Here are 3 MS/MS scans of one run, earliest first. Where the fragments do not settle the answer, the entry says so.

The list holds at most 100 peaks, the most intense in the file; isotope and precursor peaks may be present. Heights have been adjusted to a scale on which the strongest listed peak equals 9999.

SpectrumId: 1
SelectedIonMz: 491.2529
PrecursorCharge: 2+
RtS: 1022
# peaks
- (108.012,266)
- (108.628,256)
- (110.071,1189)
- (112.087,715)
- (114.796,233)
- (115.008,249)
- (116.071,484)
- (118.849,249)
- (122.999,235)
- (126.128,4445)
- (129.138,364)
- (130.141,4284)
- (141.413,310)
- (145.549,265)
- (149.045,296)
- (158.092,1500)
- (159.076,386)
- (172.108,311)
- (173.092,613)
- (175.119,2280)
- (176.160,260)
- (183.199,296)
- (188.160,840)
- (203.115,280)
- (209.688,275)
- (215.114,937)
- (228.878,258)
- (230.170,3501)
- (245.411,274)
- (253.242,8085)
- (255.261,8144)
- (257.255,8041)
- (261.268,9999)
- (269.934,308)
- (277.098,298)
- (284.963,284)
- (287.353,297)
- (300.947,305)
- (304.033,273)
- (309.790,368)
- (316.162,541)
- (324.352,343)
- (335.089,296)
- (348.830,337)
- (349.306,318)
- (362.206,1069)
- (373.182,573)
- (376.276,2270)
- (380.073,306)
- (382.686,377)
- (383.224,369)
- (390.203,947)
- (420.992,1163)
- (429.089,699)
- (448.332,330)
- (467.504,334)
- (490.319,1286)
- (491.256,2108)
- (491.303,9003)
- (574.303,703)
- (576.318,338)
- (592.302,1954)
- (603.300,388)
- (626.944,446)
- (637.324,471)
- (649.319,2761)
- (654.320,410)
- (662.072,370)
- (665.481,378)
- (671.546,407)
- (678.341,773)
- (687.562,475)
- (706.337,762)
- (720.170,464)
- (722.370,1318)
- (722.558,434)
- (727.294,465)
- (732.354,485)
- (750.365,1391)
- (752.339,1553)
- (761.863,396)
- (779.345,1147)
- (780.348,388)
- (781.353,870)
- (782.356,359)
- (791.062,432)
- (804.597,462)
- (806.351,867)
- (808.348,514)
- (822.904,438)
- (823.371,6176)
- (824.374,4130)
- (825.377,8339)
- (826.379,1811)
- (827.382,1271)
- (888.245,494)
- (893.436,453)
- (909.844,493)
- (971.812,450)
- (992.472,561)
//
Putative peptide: (+229.16)-C(+57.02)TTGTGR [55%] or other [45%]
Observed mass: 980.491 Da
Fragment annotation: tag reporter at 126.128 | tag reporter at 130.141 | intact tag at 230.170 | b4 at 649.319 | y1 at 175.119 | precursor++ at 491.256 | b3 at 592.302 | y1-NH3 at 158.092 | b5 at 750.365 | a5 at 722.370 | a1 at 362.206 | b1 at 390.203 | y2-NH3 at 215.114 | imm R-NH3 at 112.087 | y6-H2O at 574.303 | y4-NH3 at 373.182 | y3-NH3 at 316.162 | b5-H2O at 732.354 | tag reporter at 129.138

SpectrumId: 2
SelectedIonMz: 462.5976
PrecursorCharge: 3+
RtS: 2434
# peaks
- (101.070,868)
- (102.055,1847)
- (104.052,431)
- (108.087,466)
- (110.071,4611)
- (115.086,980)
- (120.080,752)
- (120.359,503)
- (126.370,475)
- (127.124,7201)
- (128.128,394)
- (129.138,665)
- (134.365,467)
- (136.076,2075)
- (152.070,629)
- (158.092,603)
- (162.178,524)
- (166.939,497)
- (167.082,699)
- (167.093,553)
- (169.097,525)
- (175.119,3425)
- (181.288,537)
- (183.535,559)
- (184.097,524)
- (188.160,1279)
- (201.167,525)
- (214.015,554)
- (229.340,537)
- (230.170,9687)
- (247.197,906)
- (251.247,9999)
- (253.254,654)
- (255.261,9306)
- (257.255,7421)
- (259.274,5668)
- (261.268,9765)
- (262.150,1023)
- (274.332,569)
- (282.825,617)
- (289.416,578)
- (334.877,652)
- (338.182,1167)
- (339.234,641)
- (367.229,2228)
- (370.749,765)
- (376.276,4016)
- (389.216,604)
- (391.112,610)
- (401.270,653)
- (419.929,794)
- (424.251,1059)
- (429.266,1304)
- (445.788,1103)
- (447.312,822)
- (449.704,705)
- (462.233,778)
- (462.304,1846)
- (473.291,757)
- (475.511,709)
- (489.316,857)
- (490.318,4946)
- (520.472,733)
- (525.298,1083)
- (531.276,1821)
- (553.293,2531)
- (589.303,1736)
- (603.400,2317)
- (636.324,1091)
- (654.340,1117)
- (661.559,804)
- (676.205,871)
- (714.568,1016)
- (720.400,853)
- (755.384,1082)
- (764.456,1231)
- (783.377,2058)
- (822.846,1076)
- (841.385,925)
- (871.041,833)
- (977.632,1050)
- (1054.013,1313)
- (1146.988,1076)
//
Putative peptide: (+229.16)-HGETELNK(+229.16) [98%]
Observed mass: 1384.771 Da
Fragment annotation: intact tag at 230.170 | tag reporter at 127.124 | y2 at 490.318 | imm H at 110.071 | y1 at 376.276 | b3 at 553.293 | y3 at 603.400 | b1 at 367.229 | b5 at 783.377 | imm E at 102.055 | b4 at 654.340 | b4-H2O at 636.324 | a3 at 525.298 | a5 at 755.384 | b2 at 424.251 | y2-NH3 at 473.291 | tag reporter at 129.138 | a1 at 339.234 | tag reporter at 128.128

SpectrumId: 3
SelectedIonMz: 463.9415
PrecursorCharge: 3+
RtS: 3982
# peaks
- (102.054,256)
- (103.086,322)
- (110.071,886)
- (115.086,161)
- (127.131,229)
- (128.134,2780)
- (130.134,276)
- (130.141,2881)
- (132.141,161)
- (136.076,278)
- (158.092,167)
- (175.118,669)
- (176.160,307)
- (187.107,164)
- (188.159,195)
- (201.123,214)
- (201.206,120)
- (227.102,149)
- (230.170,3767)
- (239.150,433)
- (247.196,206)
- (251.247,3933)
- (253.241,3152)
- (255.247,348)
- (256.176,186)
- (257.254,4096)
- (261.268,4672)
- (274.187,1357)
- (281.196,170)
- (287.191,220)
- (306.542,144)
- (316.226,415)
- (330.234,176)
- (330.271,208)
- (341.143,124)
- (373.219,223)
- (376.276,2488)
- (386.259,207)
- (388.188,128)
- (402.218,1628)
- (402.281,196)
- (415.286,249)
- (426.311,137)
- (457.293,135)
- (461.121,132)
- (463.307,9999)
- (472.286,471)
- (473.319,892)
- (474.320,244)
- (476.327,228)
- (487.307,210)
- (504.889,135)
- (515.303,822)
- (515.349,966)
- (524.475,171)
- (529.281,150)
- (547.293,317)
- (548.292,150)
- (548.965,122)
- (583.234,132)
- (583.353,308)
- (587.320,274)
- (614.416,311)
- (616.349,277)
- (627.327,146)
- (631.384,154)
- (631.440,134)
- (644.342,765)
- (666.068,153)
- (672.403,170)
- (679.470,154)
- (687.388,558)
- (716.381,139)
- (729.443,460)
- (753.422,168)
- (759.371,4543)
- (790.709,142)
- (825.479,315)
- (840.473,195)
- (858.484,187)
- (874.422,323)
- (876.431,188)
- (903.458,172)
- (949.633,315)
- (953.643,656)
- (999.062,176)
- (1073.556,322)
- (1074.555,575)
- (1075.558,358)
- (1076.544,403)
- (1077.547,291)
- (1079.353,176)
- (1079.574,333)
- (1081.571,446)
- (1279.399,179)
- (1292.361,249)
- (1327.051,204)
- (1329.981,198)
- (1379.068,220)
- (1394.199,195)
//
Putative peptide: (+229.16)-GDIEDVRK(+229.16) [70%] or other [30%]
Observed mass: 1388.803 Da
Fragment annotation: b5 at 759.371 | intact tag at 230.170 | tag reporter at 130.141 | tag reporter at 128.134 | y1 at 376.276 | b2 at 402.218 | y2-NH3 at 515.349 | b3 at 515.303 | b4 at 644.342 | y4-NH3 at 729.443 | y3++ at 316.226 | y3-NH3 at 614.416 | a4 at 616.349 | tag reporter at 130.134 | imm E at 102.054 | tag reporter at 127.131 | b1 at 287.191 | a3 at 487.307 | y5-NH3 at 858.484 | y3 at 631.440

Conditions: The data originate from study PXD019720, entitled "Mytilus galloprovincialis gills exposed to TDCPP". Species sampled: Mytilus galloprovincialis. Digest: trypsin. Instrument of acquisition: LTQ Orbitrap Elite.